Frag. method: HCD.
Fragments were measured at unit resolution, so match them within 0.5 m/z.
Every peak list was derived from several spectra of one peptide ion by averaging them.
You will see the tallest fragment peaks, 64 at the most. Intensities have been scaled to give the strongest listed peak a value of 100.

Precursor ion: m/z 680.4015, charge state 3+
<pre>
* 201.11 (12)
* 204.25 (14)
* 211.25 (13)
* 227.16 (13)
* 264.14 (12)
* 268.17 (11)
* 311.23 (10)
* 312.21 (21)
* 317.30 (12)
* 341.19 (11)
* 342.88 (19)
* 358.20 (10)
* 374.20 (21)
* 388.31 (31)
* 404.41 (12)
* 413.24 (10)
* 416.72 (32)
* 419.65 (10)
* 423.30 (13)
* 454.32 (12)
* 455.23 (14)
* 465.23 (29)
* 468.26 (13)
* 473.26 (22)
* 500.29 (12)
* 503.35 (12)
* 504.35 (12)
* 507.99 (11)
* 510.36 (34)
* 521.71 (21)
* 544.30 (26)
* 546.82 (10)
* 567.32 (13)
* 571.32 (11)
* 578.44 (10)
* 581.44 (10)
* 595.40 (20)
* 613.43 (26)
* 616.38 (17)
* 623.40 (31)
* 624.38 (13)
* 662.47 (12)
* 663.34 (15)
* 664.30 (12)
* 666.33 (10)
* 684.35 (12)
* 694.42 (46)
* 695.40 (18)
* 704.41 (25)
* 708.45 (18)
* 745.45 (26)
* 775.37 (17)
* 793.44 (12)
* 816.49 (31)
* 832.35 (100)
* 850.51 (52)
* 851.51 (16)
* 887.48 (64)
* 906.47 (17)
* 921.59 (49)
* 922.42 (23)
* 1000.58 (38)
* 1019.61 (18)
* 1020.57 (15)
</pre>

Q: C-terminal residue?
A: Arginine, written R.

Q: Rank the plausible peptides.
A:
#1 VVLPELSPALVAGVALSFTR [0.99]

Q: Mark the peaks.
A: y3 (423.30); y5 (623.40); y6 (694.42); y7 (793.44); y8 (850.51); y9 (921.59); y11²⁺ (567.32); b9 (906.47); b10 (1019.61); b12²⁺ (595.40); b3 or y5²⁺ (312.21); y4 or b10²⁺ (510.36); y5 M+1 (624.38); y6 M+1 (695.40); y8 M+1 (851.51); y9 M+1 (922.42)

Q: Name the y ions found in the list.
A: y3, y5, y6, y7, y8, y9 and y11.

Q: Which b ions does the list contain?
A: b9, b10 and b12.